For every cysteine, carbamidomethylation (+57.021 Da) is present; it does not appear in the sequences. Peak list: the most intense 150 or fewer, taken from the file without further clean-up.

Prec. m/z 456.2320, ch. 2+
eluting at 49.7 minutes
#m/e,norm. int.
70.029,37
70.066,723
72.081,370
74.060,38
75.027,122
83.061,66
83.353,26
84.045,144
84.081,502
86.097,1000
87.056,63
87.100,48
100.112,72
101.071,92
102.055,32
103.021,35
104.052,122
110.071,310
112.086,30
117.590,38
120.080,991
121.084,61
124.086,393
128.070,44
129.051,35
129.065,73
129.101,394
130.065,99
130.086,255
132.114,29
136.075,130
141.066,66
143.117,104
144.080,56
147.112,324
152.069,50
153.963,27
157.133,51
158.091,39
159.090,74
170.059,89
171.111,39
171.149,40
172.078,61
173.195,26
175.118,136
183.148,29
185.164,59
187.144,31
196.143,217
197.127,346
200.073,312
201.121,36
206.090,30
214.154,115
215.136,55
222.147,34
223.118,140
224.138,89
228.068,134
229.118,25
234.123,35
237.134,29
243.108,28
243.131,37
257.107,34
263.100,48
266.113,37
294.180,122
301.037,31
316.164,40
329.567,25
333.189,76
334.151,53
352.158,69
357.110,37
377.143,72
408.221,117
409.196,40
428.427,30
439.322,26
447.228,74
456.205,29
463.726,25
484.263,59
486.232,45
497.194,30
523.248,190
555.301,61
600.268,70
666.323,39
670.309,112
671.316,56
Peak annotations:
  147.112 y1
  294.180 y2
  408.221 y3
  523.248 y4
  670.309 y5
  129.101 y1-H2O
  130.086 y1-NH3
  224.138 b2-H2O
  486.232 b4-H2O
  600.268 b5-H2O
  101.071 a1
  214.154 a2
  447.228 precursor-H2O++
  377.143 internal FDN
  84.045 imm(Q-NH3)
  84.081 imm(K-NH3)
  86.097 imm(L/I)
  87.056 imm(N)
  120.080 imm(F)
  87.100 imm(L/I) isotope
  121.084 imm(F) isotope
  671.316 y5 isotope
Rank 1: QLFDNFK (0.99)
Modifications: none; Monoisotopic mass: 910.4549 Da; Neutral mass: 910.449 Da; Order not shown by the fragments: Q1-L2

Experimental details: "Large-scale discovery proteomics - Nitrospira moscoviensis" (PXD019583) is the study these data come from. The biological material was derived from Nitrospira moscoviensis. Experimental condition: run type: fraction series; strain: M-1; genome: NZ_CP011801.1; material: cells; medium: NOB mineral salts medium with nitrite; setting: membrane bioreactor, steady state; extract: soluble protein fraction, high pH reversed-phase fractionated; fraction: high pH fraction 4. The sample was digested using trypsin. Source instrument: Q Exactive.